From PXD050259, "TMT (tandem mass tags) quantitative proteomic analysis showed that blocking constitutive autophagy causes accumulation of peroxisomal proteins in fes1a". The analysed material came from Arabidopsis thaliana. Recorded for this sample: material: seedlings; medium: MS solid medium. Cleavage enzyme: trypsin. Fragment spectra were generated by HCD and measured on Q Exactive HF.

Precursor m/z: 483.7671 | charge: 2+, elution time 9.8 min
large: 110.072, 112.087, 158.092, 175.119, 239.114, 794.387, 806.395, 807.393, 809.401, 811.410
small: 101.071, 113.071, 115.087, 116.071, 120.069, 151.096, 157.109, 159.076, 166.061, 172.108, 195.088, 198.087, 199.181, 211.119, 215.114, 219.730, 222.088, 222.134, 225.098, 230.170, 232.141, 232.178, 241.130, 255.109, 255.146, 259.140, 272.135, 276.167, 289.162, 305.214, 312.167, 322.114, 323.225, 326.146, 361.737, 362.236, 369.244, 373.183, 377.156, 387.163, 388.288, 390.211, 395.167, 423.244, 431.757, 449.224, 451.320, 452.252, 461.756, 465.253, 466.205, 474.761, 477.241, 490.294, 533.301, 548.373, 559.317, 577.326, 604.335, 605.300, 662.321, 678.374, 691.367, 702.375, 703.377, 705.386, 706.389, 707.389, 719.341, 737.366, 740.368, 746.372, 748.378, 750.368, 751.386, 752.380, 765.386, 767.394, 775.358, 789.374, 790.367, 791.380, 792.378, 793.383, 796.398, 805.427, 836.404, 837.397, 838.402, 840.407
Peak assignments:
175.119  y1
232.141  y2
289.162  y3
390.211  y4
477.241  y5
605.300  y6
362.236  b1
490.294  b2
577.326  b3
678.374  b4
157.109  y1-H2O
158.092  y1-NH3
215.114  y2-NH3
272.135  y3-NH3
373.183  y4-NH3
559.317  b3-H2O
474.761  parent-H2O++
101.071  Imm-Q
112.087  Imm-R-NH3
305.214  whole tag
Top candidate: (+304.21)-GQSTGGR
How sure: very strong, 99%
Other possibilities: none
Order not fixed by the main ion series: none